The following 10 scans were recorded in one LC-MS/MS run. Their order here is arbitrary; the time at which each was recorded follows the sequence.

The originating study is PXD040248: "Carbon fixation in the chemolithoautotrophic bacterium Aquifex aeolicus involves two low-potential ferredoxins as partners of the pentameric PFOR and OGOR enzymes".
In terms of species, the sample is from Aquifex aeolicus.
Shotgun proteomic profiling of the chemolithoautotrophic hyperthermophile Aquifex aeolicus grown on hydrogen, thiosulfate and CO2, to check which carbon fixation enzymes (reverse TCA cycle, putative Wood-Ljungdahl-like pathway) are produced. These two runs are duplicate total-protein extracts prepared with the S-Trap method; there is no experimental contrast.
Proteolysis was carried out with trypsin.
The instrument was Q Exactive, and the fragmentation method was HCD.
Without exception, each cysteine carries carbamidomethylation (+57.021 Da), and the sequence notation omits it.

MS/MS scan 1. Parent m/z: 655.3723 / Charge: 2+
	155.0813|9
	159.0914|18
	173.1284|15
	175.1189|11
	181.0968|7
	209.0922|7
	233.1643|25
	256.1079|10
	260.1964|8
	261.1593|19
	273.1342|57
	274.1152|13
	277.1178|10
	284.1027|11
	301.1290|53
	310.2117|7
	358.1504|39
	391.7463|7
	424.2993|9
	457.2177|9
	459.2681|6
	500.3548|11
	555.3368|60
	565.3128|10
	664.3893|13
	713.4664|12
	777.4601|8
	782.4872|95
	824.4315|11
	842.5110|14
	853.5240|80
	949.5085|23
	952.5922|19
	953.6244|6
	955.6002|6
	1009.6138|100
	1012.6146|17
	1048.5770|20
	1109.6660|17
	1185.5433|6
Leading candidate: NWGVAPLINIGR
Probability correct: 0.99
Other candidates: nothing close
Annotated peaks: 159.09 Imm-W; 175.12 y1; 273.13 a2; 284.10 b2-NH3; 301.13 b2; 358.15 b3; 391.75 y7++; 457.22 b4; 459.27 y4; 782.49 y7; 853.52 y8; 952.59 y9; 1009.61 y10
RT: 131.4 min

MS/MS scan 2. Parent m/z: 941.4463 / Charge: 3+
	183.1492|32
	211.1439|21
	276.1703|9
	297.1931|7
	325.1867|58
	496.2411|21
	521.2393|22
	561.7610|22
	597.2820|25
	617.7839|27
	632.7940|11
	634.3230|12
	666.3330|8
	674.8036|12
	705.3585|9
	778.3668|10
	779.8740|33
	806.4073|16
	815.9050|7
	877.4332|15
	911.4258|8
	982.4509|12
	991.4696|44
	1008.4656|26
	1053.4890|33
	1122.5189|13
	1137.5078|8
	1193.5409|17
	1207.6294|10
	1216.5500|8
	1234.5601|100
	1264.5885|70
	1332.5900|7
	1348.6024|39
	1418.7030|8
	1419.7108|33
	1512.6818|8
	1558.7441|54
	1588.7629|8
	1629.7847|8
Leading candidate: NPHPNFAVGGMAAPINPESDTAINMEK
Probability correct: 0.99
Other candidates: nothing close
Annotated peaks: 183.15 int(PI-CO); 211.14 int(PI); 325.19 int(PIN); 496.24 b10++; 521.24 y4; 561.76 b11++; 597.28 b12++; 617.78 y11++; 632.79 b13++; 634.32 y5; 674.80 y12++; 705.36 y6; 778.37 b7; 779.87 y14++; 806.41 y7; 877.43 b8; 991.47 b10; 1008.47 y9; 1122.52 b11; 1137.51 y10; 1193.54 b12; 1216.55 y11-H2O; 1234.56 y11; 1264.59 b13; 1348.60 y12; 1558.74 y14; 1588.76 b16; 1629.78 y15
RT: 124.2 min

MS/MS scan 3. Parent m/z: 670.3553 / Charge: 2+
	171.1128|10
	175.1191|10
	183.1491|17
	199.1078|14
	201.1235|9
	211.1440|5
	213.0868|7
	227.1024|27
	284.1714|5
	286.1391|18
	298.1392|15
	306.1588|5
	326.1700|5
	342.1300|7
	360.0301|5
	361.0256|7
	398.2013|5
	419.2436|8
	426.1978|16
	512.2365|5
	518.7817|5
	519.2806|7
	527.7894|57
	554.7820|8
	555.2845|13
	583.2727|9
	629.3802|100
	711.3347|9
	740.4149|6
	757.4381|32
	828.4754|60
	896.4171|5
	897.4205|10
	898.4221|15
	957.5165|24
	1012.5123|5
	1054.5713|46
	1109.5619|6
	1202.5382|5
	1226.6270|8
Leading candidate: LGDPEAQPILMR
Probability correct: 0.99
Other candidates: nothing close
Annotated peaks: 171.11 b2; 175.12 y1; 183.15 int(PI-CO); 199.11 int(PE-CO); 211.14 int(PI); 213.09 int(DP); 227.10 int(PE); 286.14 b3; 298.14 int(PEA); 306.16 y2; 342.13 int(DPE); 419.24 y3; 426.20 int(PEAQ); 512.24 b5; 518.78 y9-H2O++; 519.28 y9-NH3++; 527.79 y9++; 583.27 b6; 629.38 y5; 711.33 b7; 740.41 y6-NH3; 757.44 y6; 828.48 y7; 957.52 y8; 1054.57 y9; 1226.63 y11
RT: 96.7 min

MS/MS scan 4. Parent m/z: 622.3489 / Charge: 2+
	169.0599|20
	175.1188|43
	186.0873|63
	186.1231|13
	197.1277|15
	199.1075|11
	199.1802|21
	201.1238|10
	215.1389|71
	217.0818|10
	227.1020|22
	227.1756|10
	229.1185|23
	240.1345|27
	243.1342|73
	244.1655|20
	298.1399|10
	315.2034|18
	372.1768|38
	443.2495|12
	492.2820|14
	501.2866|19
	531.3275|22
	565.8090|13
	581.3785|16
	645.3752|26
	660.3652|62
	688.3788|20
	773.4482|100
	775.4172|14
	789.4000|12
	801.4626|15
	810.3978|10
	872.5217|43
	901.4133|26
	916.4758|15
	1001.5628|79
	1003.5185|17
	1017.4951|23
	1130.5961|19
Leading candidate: LEEVLEEVKR
Probability correct: 0.99
Other candidates: nothing close
Annotated peaks: 175.12 y1; 201.12 int(EV-CO); 215.14 a2; 229.12 int(EV); 243.13 b2; 372.18 b3; 492.28 y8-H2O++; 501.29 y8++; 531.33 y4; 565.81 y9++; 660.37 y5; 773.45 y6; 872.52 y7; 1001.56 y8; 1130.60 y9
RT: 71.2 min

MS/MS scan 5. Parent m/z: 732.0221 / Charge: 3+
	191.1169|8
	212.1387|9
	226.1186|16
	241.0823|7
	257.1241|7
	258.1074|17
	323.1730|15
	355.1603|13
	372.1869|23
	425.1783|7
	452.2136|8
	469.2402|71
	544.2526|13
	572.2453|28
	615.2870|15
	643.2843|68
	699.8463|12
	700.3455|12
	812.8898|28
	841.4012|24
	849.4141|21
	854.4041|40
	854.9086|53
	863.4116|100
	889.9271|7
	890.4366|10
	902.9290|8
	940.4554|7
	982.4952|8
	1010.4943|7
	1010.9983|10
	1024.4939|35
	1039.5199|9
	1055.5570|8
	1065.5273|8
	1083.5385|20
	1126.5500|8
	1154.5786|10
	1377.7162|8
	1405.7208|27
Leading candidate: AFSEHAPSLQSSRPETPPQQ
Probability correct: 0.99
Other candidates: nothing close
Annotated peaks: 191.12 a2; 226.12 int(PQ); 257.12 y2-H2O; 258.11 y2-NH3; 323.17 int(PPQ); 355.16 y3-NH3; 372.19 y3; 425.18 int(SEHA); 452.21 y4-NH3; 469.24 y4; 544.25 a5; 572.25 b5; 615.29 a6; 643.28 b6; 699.85 b13++; 700.35 b13++ 13C; 812.89 b15++; 854.40 b16-H2O++; 854.91 b16-NH3++; 863.41 b16++; 902.93 b17-H2O++; 940.46 b9; 1024.49 b19++; 1039.52 y9; 1126.55 y10
RT: 73.3 min

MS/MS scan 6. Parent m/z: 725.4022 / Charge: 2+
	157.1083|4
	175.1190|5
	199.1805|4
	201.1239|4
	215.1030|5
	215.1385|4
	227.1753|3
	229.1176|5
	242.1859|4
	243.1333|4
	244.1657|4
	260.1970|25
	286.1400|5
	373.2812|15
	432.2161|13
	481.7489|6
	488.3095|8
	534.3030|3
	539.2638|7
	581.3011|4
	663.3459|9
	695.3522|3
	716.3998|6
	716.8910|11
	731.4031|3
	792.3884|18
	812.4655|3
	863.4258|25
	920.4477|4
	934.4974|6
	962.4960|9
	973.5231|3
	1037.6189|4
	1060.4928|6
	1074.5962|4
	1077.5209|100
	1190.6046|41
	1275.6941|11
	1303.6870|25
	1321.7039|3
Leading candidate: RYTLEEAVDLLK
Probability correct: 0.99
Other candidates: nothing close
Annotated peaks: 199.18 int(LL-CO); 201.12 int(DL-CO); 215.10 int(VD); 215.14 int(TL); 227.18 int(LL); 229.12 int(DL); 242.19 y2-H2O; 243.13 int(LE); 260.20 y2; 286.14 int(AVD); 373.28 y3; 432.22 b7++; 481.75 b8++; 488.31 y4; 534.30 b4; 539.26 b9++; 663.35 b5; 716.40 p-H2O++; 716.89 p-NH3++; 792.39 b6; 863.43 b7; 934.50 a8; 962.50 b8; 1060.49 b9-NH3; 1077.52 b9; 1190.60 b10; 1275.69 y11-H2O; 1303.69 b11
RT: 127.4 min

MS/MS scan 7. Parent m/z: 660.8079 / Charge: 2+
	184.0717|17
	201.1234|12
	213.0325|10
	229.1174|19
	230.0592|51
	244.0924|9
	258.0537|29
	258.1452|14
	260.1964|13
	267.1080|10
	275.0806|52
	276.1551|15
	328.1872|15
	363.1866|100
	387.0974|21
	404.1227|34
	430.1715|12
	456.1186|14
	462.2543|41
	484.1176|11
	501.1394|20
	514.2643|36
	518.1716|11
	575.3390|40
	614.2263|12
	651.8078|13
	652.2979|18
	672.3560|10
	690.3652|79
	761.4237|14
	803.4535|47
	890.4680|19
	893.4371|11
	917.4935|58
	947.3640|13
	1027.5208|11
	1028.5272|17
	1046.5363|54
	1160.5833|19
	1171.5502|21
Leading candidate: CNENIDLVSEK
Probability correct: 0.99
Other candidates: nothing close
Annotated peaks: 201.12 int(ID-CO); 229.12 int(ID); 244.09 int(NE); 258.05 b2-NH3; 258.15 y2-H2O; 275.08 b2; 276.16 y2; 328.19 int(DLV); 363.19 y3; 387.10 b3-NH3; 404.12 b3; 462.25 y4; 501.14 b4-NH3; 575.34 y5; 614.23 b5-NH3; 651.81 p-H2O++; 652.30 p-NH3++; 672.36 y6-H2O; 690.37 y6; 803.45 y7; 917.49 y8; 1028.53 y9-H2O; 1046.54 y9; 1160.58 y10
RT: 66.4 min

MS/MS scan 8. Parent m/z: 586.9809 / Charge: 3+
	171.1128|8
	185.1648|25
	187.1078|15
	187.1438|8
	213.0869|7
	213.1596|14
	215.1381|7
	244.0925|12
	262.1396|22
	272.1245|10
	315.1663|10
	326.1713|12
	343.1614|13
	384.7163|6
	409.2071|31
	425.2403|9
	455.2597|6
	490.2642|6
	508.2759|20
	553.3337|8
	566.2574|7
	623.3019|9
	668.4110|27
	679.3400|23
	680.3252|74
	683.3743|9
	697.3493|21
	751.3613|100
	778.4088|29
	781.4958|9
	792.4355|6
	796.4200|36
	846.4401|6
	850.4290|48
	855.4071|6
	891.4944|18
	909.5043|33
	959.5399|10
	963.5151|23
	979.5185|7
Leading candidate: ENKPDLVLVAGDVFDK
Probability correct: 0.99
Other candidates: nothing close
Annotated peaks: 171.11 int(VA); 185.16 int(LV-CO); 213.09 int(PD); 213.16 int(LV); 244.09 b2; 262.14 y2; 272.12 int(GDV); 326.17 int(PDL); 343.16 int(VAGD); 409.21 y3; 425.24 int(PDLV); 455.26 b8++; 490.26 y4-H2O; 508.28 y4; 566.26 b5-H2O; 623.30 y5; 679.34 b6-H2O; 680.33 y6; 697.35 b6; 751.36 y7; 778.41 b7-H2O; 796.42 b7; 850.43 y8; 891.49 b8-H2O; 909.50 b8; 963.52 y9
RT: 127.0 min

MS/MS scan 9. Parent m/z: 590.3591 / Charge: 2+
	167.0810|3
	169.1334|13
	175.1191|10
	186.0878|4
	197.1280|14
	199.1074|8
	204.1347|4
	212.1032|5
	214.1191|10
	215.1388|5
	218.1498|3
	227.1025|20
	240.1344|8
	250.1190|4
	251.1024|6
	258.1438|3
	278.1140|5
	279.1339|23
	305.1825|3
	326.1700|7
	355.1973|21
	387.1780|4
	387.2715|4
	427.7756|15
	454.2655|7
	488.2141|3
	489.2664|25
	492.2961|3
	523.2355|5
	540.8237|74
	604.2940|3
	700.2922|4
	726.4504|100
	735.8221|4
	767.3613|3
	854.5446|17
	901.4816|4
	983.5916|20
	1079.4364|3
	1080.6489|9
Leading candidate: VPEKPLEVLR
Probability correct: 0.99
Other candidates: nothing close
Annotated peaks: 169.13 a2; 175.12 y1; 197.13 b2; 199.11 int(PE-CO); 227.10 int(PE); 240.13 int(EK-H2O); 258.14 int(EK); 326.17 b3; 355.20 int(PEK); 387.27 y3; 427.78 y7++; 454.27 b4; 492.30 y8++; 540.82 y9++; 726.45 y6; 854.54 y7; 983.59 y8; 1080.65 y9
RT: 70.6 min

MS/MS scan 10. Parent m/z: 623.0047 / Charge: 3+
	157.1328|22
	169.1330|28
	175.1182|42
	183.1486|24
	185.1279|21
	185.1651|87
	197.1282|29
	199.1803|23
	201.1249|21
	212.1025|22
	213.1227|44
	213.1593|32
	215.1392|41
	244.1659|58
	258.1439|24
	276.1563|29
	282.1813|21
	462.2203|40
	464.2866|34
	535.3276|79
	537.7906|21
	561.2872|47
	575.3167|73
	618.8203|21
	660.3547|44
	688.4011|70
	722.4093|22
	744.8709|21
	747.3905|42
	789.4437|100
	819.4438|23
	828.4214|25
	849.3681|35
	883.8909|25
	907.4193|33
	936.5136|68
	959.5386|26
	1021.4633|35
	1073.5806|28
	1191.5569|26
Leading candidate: VIPVGPIAVNCSVVADEK
Probability correct: 0.99
Other candidates: nothing close
Annotated peaks: 185.17 a2; 213.16 b2; 258.14 y2-H2O; 276.16 y2; 282.18 int(PIA); 462.22 y4; 464.29 int(PVGPI); 535.33 int(PVGPIA); 561.29 y5; 660.35 y6; 747.39 y7; 907.42 y8; 1021.46 y9; 1191.56 y11
RT: 121.5 min